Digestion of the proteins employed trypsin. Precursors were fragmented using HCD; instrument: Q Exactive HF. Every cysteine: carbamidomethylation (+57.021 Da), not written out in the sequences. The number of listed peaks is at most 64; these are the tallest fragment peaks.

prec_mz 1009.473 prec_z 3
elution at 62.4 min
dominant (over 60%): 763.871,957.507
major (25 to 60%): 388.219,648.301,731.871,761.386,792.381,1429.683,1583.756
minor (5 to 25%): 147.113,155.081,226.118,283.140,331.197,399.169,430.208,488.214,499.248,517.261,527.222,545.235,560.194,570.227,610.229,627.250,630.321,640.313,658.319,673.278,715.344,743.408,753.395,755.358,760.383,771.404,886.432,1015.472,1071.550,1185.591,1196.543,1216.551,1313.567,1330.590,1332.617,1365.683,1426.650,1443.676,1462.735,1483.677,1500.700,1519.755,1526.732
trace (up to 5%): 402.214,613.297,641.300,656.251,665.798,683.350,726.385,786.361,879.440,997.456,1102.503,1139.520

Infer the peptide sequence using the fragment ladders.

The neutral mass of the precursor (m/z 1009.473, 3+) is 3025.397 Da.

The y ladder begins at 19.018 (water plus a proton) and is read from the C-terminus:
y1 147.113: +128.095 = K
y3 331.197: +184.084 = tentatively P + S, order unknown
y4 388.219: +57.022 = G
y5 517.261: +129.042 = E
y6 648.301: +131.040 = M
y7 761.386: +113.085 = L/I
y9 957.507: +196.121 = tentatively P + V, order unknown
y10 1071.550: +114.043 = N
y11 1185.591: +114.041 = N
y12 1332.617: +147.026 = M(+15.99)
y13 1429.683: +97.066 = P
y14 1526.732: +97.049 = P
y15 1583.756: +57.024 = G
Remaining mass between the last y ion and MH+: 1442.65 = a gap that this step does not resolve

b ladder, read from the N-terminal end, beginning with a proton (1.007):
b2 155.081: +154.074 = tentatively G + P, order unknown
b3 283.140: +128.059 = Q
b4 430.208: +147.068 = F
b5 545.235: +115.027 = D
b6 658.319: +113.084 = L/I
b7 771.404: +113.085 = L/I
b8 886.432: +115.028 = D
b9 1015.472: +129.040 = E
b10 1102.503: +87.031 = S
b11 1216.551: +114.048 = N
b12 1330.590: +114.039 = N
b13 1443.676: +113.086 = L/I
b14 1500.700: +57.024 = G

Result: [gap 154.074]QFDLLDESNNLGPPM(ox)NN[gap 196.121]LMEG[gap 184.084]K, incomplete where a mass is shown. L is written for L/I.

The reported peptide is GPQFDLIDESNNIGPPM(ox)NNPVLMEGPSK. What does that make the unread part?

GP accounts for the 154.074 gap (calc. 154.074).
PV accounts for the 196.121 gap (calc. 196.121).
PS accounts for the 184.084 gap (calc. 184.085).
The peptide's calculated mass is 3025.416 Da.

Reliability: fairly confident, 90%
Identified fragments: {"147.113": "y1", "155.081": "b2", "226.118": "int(PQ)", "283.140": "b3", "331.197": "y3", "388.219": "y4", "399.169": "int(GPPM(ox))", "402.214": "a4", "430.208": "b4", "488.214": "int(PQFD)", "499.248": "y5-H2O", "517.261": "y5", "527.222": "b5-H2O", "545.235": "b5", "630.321": "a6", "640.313": "b6-H2O", "648.301": "y6", "658.319": "b6", "715.344": "y13++", "731.871": "y14-CH4SO++", "743.408": "a7", "753.395": "b7-H2O", "755.358": "y14-NH3++", "760.383": "y15-CH4SO++", "761.386": "y7", "763.871": "y14++", "771.404": "b7", "792.381": "y15++", "886.432": "b8", "957.507": "y9", "997.456": "b9-H2O", "1015.472": "b9", "1071.550": "y10", "1102.503": "b10", "1185.591": "y11", "1216.551": "b11", "1313.567": "b12-NH3", "1330.590": "b12", "1332.617": "y12", "1365.683": "y13-CH4SO", "1426.650": "b13-NH3", "1429.683": "y13", "1443.676": "b13", "1462.735": "y14-CH4SO", "1483.677": "b14-NH3", "1500.700": "b14", "1519.755": "y15-CH4SO", "1526.732": "y14", "1583.756": "y15"}